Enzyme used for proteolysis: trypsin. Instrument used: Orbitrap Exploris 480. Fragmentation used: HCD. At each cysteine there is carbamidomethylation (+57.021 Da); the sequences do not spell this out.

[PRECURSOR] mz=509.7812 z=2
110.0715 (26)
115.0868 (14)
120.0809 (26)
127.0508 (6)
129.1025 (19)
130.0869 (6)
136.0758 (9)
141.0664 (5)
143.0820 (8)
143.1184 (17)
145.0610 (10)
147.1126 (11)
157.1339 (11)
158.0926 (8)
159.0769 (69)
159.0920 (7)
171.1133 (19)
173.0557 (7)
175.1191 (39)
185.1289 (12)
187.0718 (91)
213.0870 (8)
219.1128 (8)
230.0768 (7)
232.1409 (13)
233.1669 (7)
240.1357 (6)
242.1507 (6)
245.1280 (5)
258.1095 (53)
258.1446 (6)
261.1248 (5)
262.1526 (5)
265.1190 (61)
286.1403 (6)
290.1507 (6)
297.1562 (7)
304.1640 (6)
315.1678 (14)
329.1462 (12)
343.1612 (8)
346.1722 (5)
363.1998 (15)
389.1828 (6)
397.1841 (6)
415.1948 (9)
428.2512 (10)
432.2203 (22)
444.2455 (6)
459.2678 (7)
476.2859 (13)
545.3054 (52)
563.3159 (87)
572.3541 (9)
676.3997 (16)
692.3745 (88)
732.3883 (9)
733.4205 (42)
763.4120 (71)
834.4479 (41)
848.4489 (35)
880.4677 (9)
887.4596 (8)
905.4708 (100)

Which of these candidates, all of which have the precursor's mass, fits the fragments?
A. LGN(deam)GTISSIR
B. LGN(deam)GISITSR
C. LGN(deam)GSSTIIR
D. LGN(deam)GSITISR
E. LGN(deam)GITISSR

B, peptide LGN(deam)GISITSR. For the b and y ions, the match counts are 8 for A, 12 for B, 8 for C, 10 for D and 10 for E.

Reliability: firm
Matched peaks: y1 at 175.1191 | y2 at 262.1526 | y3 at 363.1998 | y4 at 476.2859 | y5 at 563.3159 | y6 at 676.3997 | y7 at 733.4205 | y8 at 848.4489 | y9 at 905.4708 | b2 at 171.1133 | b3 at 286.1403 | b4 at 343.1612 | y1-NH3 at 158.0926 | y2-NH3 at 245.1280 | y3-NH3 at 346.1722 | y5-H2O at 545.3054 | y9-H2O at 887.4596 | a2 at 143.1184 | a3 at 258.1446 | a4 at 315.1678 | int GN(deam)G at 230.0768